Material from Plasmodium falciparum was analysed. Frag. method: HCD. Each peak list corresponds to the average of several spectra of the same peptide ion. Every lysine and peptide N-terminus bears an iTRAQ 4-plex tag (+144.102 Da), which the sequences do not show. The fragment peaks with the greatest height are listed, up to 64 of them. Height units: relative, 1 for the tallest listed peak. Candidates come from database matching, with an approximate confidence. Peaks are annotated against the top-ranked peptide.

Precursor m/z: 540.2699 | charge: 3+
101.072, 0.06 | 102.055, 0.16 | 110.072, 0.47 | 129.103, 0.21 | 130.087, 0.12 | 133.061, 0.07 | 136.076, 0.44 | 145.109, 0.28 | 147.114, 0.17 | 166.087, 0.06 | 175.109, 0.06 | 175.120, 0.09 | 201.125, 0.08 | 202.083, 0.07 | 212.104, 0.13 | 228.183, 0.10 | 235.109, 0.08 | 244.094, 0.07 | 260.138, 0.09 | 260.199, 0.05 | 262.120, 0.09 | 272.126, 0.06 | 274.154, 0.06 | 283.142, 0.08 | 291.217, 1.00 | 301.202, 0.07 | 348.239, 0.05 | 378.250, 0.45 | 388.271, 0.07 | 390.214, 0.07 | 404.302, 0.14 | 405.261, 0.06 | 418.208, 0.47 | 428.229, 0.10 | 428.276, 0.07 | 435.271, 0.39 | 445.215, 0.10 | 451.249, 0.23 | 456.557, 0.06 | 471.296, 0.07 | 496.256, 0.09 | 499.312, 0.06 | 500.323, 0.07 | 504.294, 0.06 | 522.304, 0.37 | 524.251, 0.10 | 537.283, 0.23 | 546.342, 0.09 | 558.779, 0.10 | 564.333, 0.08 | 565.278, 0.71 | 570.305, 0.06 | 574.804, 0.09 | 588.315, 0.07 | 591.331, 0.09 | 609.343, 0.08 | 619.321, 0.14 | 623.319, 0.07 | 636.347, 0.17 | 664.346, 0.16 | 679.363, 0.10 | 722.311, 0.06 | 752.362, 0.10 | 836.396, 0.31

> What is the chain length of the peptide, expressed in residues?
A total of 13 residues.

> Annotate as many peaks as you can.
291.217 [y1]; 378.250 [y2]; 435.271 [y3]; 522.304 [y4]; 636.347 [y5]; 260.138 [b1]; 418.208 [b3]; 565.278 [b4]; 664.346 [b5]; 836.396 [b7]; 504.294 [y4-H2O]; 619.321 [y5-NH3]; 390.214 [a3]; 537.283 [a4]; 202.083 [internal-NS]; 262.120 [internal-FN]; 272.126 [internal-VGD]; 145.109 [whole tag]

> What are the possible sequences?
DSAFVGDFNSGSK
How sure: 0.99

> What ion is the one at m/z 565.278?
At m/z 565.278 the ion is b4, which denotes the first 4 residues (DSAF), charge 1+.

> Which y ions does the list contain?
y1, y2, y3, y4 and y5.